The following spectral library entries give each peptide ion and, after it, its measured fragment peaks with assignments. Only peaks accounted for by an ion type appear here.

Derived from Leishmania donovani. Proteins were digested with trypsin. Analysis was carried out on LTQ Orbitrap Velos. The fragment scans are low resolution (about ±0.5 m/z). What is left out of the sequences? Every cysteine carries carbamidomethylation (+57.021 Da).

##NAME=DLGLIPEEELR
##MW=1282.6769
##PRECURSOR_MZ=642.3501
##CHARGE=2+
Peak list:
201.12/23 a2
229.01/49 b2
286.09/134 b3
371.20/62 a4
381.17/26 b4-H2O
399.16/267 b4
484.29/108 a5
494.26/18 b5-H2O
512.27/343 b5
546.20/11 y4
772.32/999 y6
885.44/256 y7
Certainty: secure, 99%

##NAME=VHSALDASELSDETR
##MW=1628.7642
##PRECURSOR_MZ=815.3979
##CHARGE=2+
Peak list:
237.09/338 b2
395.18/120 b4
405.27/255 y3
508.29/302 b5
607.32/402 y5
623.39/313 b6
654.08/105 y12 2+
702.39/88 y6-H2O
720.49/197 y6
781.51/504 b8
849.25/183 y7
936.48/723 y8
1007.49/441 y9
1110.53/83 b11
1122.59/612 y10
1225.57/99 b12
1235.72/177 y11
1306.61/707 y12
1393.70/999 y13
Certainty: secure, 99%